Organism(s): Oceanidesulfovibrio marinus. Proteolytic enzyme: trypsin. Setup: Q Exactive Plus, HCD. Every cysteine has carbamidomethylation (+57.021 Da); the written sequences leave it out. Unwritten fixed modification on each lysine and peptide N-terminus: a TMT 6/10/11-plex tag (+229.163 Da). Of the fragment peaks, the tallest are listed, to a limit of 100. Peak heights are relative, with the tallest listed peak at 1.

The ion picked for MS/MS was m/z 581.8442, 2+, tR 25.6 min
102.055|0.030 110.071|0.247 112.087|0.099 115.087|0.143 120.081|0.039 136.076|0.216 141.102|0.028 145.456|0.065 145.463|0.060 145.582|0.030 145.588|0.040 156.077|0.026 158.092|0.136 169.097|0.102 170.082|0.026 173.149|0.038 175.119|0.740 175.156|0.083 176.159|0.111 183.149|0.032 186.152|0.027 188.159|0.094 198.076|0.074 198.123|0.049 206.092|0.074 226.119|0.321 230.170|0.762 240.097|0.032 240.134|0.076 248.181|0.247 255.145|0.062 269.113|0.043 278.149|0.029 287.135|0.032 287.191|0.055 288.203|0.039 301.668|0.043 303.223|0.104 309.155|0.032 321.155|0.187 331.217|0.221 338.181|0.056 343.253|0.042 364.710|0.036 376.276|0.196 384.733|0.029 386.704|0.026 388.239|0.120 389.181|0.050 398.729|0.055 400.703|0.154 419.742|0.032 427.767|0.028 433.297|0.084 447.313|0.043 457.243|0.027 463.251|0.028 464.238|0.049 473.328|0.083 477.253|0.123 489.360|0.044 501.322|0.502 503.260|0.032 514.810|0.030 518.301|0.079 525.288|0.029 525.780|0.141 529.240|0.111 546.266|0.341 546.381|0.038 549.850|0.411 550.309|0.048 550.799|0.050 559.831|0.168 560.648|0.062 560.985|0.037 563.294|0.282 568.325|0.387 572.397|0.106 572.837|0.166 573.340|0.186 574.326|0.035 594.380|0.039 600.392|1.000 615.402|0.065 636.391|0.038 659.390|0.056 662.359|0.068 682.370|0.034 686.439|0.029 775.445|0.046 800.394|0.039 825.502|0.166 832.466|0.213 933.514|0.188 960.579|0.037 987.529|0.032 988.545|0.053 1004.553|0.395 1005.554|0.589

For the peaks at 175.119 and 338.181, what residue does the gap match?
The gap is 163.062, which matches tyrosine (Y), residue mass 163.063.

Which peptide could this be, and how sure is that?
1) TGLVPQYR	0.99

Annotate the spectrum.
175.119 [y1], 338.181 [y2], 563.294 [y4], 662.359 [y5], 775.445 [y6], 832.466 [y7], 331.217 [b1], 388.239 [b2], 501.322 [b3], 600.392 [b4], 825.502 [b6], 158.092 [y1-NH3], 321.155 [y2-NH3], 546.266 [y4-NH3], 303.223 [a1], 473.328 [a3], 572.397 [a4], 572.837 [precursor-H2O++], 389.181 [int(PQY)], 112.087 [imm(R-NH3)], 136.076 [imm(Y)], 230.170 [cleaved tag], 573.340 [precursor-H2O++ isotope]

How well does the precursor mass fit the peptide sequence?
Taking 581.8427 as the calculated m/z, the error equals +2.5 ppm.

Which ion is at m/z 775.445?
The ion at m/z 775.445 is y6, corresponding to the last 6 residues (LVPQYR), charge 1+.

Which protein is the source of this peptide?
DUF2325 domain-containing protein (E8L03_12655, A0ABX6NGH6), residues 315 to 322; number of other genes with the same peptide: 1.

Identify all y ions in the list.
y1, y2, y4, y5, y6 and y7.